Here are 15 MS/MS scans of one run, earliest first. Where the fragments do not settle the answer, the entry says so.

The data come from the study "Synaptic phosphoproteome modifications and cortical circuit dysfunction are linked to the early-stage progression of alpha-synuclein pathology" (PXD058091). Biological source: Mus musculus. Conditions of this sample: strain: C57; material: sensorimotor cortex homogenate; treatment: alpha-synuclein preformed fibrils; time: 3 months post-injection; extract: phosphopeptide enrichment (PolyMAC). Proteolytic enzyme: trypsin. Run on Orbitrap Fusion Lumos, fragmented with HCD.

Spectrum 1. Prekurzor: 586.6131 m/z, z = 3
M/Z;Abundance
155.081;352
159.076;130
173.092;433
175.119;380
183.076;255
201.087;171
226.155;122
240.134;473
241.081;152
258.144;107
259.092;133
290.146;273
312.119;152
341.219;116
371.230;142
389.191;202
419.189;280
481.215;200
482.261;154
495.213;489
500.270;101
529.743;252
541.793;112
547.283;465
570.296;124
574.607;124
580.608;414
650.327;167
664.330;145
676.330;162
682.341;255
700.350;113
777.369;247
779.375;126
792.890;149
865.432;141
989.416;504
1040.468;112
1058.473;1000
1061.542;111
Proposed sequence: EAEESSKIRAPTT(ph)MK (prob. 20%); or EAEESSKIRAPT(ph)TMK (prob. 15%); or EAEES(ph)SKIRAPTTMK (prob. 15%); or EAEESS(ph)KIRAPTTMK (prob. 10%)
Peak identities (first sequence): 173.092 -> a2, 183.076 -> b2-H2O, 201.087 -> b2, 312.119 -> b3-H2O, 580.608 -> prec-H2O³⁺, 650.327 -> b12²⁺, 779.375 -> y13²⁺

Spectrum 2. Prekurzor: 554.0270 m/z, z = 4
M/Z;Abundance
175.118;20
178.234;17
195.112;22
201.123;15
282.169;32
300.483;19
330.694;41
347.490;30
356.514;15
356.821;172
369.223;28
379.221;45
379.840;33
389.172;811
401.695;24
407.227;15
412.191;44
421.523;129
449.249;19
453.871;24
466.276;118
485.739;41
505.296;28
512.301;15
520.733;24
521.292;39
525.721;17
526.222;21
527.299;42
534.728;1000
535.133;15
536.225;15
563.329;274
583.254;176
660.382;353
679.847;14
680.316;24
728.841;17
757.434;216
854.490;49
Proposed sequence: GAREC(cam)MPHHPVSPSEPRLR (prob. 60%)
Peak identities: 175.118 -> y1, 379.221 -> y6²⁺, 453.871 -> b12³⁺, 680.316 -> b12²⁺, 728.841 -> b13²⁺, 757.434 -> y6, 854.490 -> y7

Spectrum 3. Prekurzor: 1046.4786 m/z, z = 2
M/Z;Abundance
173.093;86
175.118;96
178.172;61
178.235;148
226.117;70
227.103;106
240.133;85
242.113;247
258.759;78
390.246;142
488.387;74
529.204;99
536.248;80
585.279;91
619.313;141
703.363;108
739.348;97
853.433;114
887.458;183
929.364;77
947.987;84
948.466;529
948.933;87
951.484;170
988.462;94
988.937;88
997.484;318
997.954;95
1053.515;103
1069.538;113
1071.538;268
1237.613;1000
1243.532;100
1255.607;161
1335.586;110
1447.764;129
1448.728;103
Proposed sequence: MGPSSSPIPS(ph)PSPSPTDSKR (prob. 85%)
Peak identities: 175.118 -> y1, 242.113 -> internal GPS, 390.246 -> y3, 529.204 -> b6-H2O, 619.313 -> y12-H3PO4²⁺, 703.363 -> y6, 739.348 -> b8-H2O, 887.458 -> y8, 997.484 -> prec-H3PO4²⁺, 1053.515 -> y10-H2O, 1071.538 -> y10, 1237.613 -> y12-H3PO4, 1335.586 -> y12, 1447.764 -> y14-H3PO4

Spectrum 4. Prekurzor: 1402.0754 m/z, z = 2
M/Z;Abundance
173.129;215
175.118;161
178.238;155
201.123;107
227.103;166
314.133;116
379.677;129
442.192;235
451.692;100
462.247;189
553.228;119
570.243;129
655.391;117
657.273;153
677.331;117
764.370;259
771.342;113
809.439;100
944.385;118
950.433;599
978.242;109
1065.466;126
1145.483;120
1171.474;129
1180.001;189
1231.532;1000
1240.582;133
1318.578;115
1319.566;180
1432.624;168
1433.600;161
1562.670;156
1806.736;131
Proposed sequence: SLEPESQQSSAENSPS(ph)DGESSQTWR (prob. 90%); or SLEPESQQSSAENS(ph)PSDGESSQTWR (prob. 5%)
Peak identities (first sequence): 173.129 -> a2, 175.118 -> y1, 201.123 -> b2, 227.103 -> internal EP, 314.133 -> internal PES, 442.192 -> internal PESQ, 462.247 -> y3, 677.331 -> y5, 764.370 -> y6, 771.342 -> b7, 950.433 -> y8, 1065.466 -> y9, 1231.532 -> y11-H3PO4, 1318.578 -> y12-H3PO4, 1432.624 -> y13-H3PO4, 1806.736 -> y17-H3PO4

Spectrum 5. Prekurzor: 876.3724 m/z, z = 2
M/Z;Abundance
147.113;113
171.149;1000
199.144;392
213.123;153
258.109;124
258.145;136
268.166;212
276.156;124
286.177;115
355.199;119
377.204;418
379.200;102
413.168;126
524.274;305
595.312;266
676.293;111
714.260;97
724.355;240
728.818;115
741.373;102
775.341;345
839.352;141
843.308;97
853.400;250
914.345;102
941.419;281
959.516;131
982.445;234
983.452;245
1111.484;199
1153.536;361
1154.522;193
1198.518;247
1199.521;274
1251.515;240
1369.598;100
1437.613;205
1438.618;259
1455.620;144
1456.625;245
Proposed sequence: VVSS(ph)TSEEEEAFTEK (prob. 50%); or VVSST(ph)SEEEEAFTEK (prob. 25%); or VVS(ph)STSEEEEAFTEK (prob. 15%)
Peak identities (first sequence): 147.113 -> y1, 171.149 -> a2, 199.144 -> b2, 258.145 -> y2-H2O, 268.166 -> b3-H2O, 276.156 -> y2, 286.177 -> b3, 355.199 -> b4-H3PO4, 377.204 -> y3, 524.274 -> y4, 595.312 -> y5, 724.355 -> y6, 853.400 -> y7, 982.445 -> y8, 983.452 -> y8 13C, 1111.484 -> y9, 1198.518 -> y10, 1199.521 -> y10 13C, 1455.620 -> y13-H3PO4, 1456.625 -> y13-H3PO4 13C

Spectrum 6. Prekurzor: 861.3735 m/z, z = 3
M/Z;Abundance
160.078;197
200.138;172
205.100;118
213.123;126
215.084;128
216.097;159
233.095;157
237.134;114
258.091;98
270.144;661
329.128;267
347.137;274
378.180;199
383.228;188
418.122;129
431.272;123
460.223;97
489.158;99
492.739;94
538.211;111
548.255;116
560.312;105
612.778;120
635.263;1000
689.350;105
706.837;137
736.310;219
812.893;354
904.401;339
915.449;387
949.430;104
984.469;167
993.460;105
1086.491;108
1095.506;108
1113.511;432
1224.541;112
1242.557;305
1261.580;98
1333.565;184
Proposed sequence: MTNLQAAQGHVSC(cam)LS(ph)PATPC(cam)C(cam)AK (prob. 95%)
Peak identities: 200.138 -> y2-H2O, 205.100 -> a2, 215.084 -> b2-H2O, 216.097 -> internal TN, 233.095 -> b2, 237.134 -> internal HV, 258.091 -> internal PC(cam), 270.144 -> internal PAT, 329.128 -> b3-H2O, 347.137 -> b3, 378.180 -> y3, 418.122 -> internal PC(cam)C(cam), 460.223 -> b4, 489.158 -> internal PC(cam)C(cam)A, 538.211 -> y4, 635.263 -> y5, 736.310 -> y6, 904.401 -> y8, 1333.565 -> y12-H3PO4

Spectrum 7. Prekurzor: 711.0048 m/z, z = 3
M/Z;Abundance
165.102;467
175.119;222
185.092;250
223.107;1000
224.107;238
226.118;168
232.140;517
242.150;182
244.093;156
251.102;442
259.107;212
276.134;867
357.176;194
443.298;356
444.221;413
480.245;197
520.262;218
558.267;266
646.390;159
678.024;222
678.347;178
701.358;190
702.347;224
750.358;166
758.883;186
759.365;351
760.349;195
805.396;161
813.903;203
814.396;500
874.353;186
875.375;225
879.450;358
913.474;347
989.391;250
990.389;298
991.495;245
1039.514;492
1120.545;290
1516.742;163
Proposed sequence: FQIQDIS(ph)VETEDNKEKK (prob. 90%)
Peak identities: 259.107 -> b2-NH3, 276.134 -> b2, 357.176 -> internal IQD, 646.390 -> y5, 678.347 -> prec-H3PO4³⁺, 701.358 -> y12-H3PO4²⁺, 750.358 -> y12²⁺, 758.883 -> y13-H3PO4²⁺, 814.396 -> b7-H3PO4, 879.450 -> y15-H3PO4²⁺, 913.474 -> b8-H3PO4, 991.495 -> y8, 1120.545 -> y9, 1516.742 -> y13-H3PO4

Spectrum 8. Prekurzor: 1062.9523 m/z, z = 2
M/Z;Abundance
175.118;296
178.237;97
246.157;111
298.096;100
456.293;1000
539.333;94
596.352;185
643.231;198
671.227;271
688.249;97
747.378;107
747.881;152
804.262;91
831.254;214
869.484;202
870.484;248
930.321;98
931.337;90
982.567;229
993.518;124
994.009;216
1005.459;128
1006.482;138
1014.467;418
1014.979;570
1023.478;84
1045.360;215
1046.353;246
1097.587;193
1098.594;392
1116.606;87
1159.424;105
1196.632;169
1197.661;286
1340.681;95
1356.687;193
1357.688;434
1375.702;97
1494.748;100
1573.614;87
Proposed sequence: DSSDEHC(cam)VDISSVGT(ph)PLAR (prob. 98%)
Peak identities: 175.118 -> y1, 246.157 -> y2, 298.096 -> internal HC(cam), 456.293 -> y4, 539.333 -> y5-H3PO4, 596.352 -> y6-H3PO4, 643.231 -> a6, 671.227 -> b6, 747.378 -> y14-H3PO4²⁺, 747.881 -> y14-H3PO4²⁺ 13C, 831.254 -> b7, 869.484 -> y9-H3PO4, 930.321 -> b8, 982.567 -> y10-H3PO4, 1045.360 -> b9, 1097.587 -> y11-H3PO4, 1356.687 -> y13-H3PO4

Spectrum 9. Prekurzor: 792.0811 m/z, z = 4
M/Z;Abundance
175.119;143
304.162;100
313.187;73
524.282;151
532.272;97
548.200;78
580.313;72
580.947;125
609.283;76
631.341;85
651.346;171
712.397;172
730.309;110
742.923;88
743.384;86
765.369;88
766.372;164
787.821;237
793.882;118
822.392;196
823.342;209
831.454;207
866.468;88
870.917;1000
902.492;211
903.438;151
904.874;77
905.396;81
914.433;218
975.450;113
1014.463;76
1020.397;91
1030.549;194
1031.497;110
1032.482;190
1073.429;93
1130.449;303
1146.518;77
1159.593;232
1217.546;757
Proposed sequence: GLKEGINPGYDDYADS(ph)DEDQHDAYLER (prob. 99%)
Peak identities: 175.119 -> y1, 304.162 -> y2, 548.200 -> internal PGYDD, 580.313 -> y4, 651.346 -> y5, 712.397 -> b7, 730.309 -> y12-H3PO4²⁺, 766.372 -> y6, 787.821 -> prec-NH3⁴⁺, 823.342 -> y14-H3PO4²⁺, 866.468 -> b9, 903.438 -> y7, 904.874 -> y15-H3PO4²⁺, 1014.463 -> y8-NH3, 1031.497 -> y8, 1146.518 -> y9

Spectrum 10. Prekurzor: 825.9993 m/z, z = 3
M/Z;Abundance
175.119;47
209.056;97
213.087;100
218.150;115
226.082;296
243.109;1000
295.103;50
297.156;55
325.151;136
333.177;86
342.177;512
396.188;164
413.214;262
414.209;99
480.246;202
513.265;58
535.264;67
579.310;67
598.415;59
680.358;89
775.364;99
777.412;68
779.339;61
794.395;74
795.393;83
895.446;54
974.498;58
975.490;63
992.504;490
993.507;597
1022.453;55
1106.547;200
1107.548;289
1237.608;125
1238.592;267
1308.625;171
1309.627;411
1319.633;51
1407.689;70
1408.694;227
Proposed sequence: S(ph)SDPDLSVNSDQESGVEDLSC(cam)R (prob. 25%); or SSDPDLS(ph)VNSDQESGVEDLSC(cam)R (prob. 10%); or SS(ph)DPDLSVNSDQESGVEDLSC(cam)R (prob. 10%); or SSDPDLSVNS(ph)DQESGVEDLSC(cam)R (prob. 5%)
Peak identities (first sequence): 175.119 -> y1, 535.264 -> y4, 779.339 -> y6, 1022.453 -> y9

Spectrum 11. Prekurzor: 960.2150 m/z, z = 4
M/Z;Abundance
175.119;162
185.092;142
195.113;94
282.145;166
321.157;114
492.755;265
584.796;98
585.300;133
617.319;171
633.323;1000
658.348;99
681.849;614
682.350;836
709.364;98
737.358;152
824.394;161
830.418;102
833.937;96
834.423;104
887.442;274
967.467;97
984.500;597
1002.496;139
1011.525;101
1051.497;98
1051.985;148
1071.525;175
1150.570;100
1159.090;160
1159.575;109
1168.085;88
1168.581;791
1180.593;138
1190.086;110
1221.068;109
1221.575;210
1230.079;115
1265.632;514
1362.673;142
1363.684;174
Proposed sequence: SSGGTPLHSPLHTPRAS(ph)PTGTPGTTPPPSPGGGVGGAAWR (prob. 45%); or SSGGTPLHSPLHT(ph)PRASPTGTPGTTPPPSPGGGVGGAAWR (prob. 20%); or SSGGTPLHSPLHTPRASPTGT(ph)PGTTPPPSPGGGVGGAAWR (prob. 10%)
Peak identities (first sequence): 175.119 -> y1, 185.092 -> internal SP, 195.113 -> internal PP, 282.145 -> internal PPS, 492.755 -> y11²⁺, 584.796 -> y13²⁺, 585.300 -> y13²⁺ 13C, 617.319 -> y6, 633.323 -> y14²⁺, 681.849 -> y15²⁺, 682.350 -> y15²⁺ 13C, 709.364 -> a8, 737.358 -> b8, 824.394 -> b9, 830.418 -> y9, 887.442 -> y10, 967.467 -> y11-NH3, 984.500 -> y11, 1011.525 -> b21-H3PO4²⁺, 1051.497 -> b21-H2O²⁺, 1051.985 -> b21-NH3²⁺, 1071.525 -> y12, 1150.570 -> y13-H2O, 1168.581 -> y13, 1230.079 -> b25-NH3²⁺, 1265.632 -> y14, 1362.673 -> y15, 1363.684 -> y15 13C

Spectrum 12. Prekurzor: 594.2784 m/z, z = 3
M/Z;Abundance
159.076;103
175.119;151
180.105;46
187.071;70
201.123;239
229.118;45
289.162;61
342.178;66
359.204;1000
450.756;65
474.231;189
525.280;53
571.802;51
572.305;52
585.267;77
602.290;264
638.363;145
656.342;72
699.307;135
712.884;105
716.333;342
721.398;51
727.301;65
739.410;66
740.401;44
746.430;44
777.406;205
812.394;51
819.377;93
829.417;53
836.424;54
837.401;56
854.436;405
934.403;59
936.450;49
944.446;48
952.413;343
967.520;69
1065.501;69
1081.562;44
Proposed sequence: DALRS(ph)LTDLNQDPSR (prob. 99%)
Peak identities: 159.076 -> a2, 175.119 -> y1, 180.105 -> y3²⁺, 187.071 -> b2, 201.123 -> internal DL-CO, 229.118 -> internal DL, 342.178 -> y3-NH3, 359.204 -> y3, 474.231 -> y4, 525.280 -> b5-H3PO4, 585.267 -> y5-NH3, 602.290 -> y5, 638.363 -> b6-H3PO4, 699.307 -> y6-NH3, 716.333 -> y6, 739.410 -> b7-H3PO4, 812.394 -> y7-NH3, 819.377 -> b7-H2O, 829.417 -> y7, 854.436 -> b8-H3PO4, 934.403 -> b8-H2O, 944.446 -> y8, 952.413 -> b8, 967.520 -> b9-H3PO4, 1065.501 -> b9, 1081.562 -> b10-H3PO4

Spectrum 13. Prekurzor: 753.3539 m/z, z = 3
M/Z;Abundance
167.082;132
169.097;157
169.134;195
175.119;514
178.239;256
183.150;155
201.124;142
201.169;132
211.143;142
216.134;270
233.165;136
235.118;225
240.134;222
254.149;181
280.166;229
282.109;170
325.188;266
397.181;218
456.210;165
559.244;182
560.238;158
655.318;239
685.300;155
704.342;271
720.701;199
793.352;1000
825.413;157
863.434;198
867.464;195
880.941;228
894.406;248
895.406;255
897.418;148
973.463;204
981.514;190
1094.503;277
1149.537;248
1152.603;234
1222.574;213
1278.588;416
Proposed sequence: SKS(ph)DPSQLIQSLTPHSC(cam)HR (prob. 80%); or S(ph)KSDPSQLIQSLTPHSC(cam)HR (prob. 10%); or SKSDPS(ph)QLIQSLTPHSC(cam)HR (prob. 10%)
Peak identities (first sequence): 175.119 -> y1, 216.134 -> b2, 397.181 -> y6²⁺, 559.244 -> y4, 720.701 -> prec-H3PO4³⁺, 793.352 -> y6, 825.413 -> b8-H3PO4, 880.941 -> y15²⁺, 894.406 -> y7, 895.406 -> y7 13C, 1094.503 -> y9, 1222.574 -> y10

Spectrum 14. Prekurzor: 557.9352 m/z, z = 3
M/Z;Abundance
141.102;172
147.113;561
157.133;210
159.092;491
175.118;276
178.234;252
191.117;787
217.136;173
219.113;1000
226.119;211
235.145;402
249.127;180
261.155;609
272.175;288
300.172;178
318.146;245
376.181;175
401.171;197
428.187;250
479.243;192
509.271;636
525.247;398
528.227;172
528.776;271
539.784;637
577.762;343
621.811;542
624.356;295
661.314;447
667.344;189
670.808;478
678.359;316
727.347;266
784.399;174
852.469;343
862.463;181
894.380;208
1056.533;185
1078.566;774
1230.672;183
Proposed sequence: FALWVGRT(ph)PTSDNK (prob. 95%)
Peak identities: 147.113 -> y1, 159.092 -> immonium W, 191.117 -> a2, 219.113 -> b2, 261.155 -> y2, 272.175 -> internal LW-CO, 300.172 -> internal LW, 376.181 -> y3, 479.243 -> y9-H3PO4²⁺, 528.227 -> y9²⁺, 528.776 -> y10-H3PO4²⁺, 577.762 -> y10²⁺, 621.811 -> y11-H3PO4²⁺, 661.314 -> y6, 670.808 -> y11²⁺, 678.359 -> y12-H3PO4²⁺, 727.347 -> y12²⁺, 1056.533 -> y10-H3PO4

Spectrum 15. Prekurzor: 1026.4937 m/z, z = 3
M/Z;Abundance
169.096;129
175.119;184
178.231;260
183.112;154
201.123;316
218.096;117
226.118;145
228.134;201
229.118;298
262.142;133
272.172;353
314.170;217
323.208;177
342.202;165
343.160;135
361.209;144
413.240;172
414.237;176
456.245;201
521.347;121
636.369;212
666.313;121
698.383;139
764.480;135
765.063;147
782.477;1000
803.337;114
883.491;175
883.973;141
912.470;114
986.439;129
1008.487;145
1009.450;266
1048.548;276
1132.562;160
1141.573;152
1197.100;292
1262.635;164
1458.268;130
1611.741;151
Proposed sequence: LDLNMLS(ph)DSENPQHLELHEPPKVVDK (prob. 80%); or LDLNMLSDS(ph)ENPQHLELHEPPKVVDK (prob. 10%)
Peak identities (first sequence): 201.123 -> a2, 226.118 -> internal PQ, 228.134 -> internal LN, 229.118 -> b2, 262.142 -> y2, 314.170 -> internal VVD, 323.208 -> internal PPK, 342.202 -> b3, 343.160 -> internal DLN, 361.209 -> y3, 456.245 -> b4, 521.347 -> internal PPKVV, 636.369 -> internal PPKVVD, 764.480 -> y7-H2O, 782.477 -> y7, 883.491 -> y15²⁺, 1048.548 -> y18²⁺, 1197.100 -> y21-H3PO4²⁺, 1262.635 -> y22-H3PO4²⁺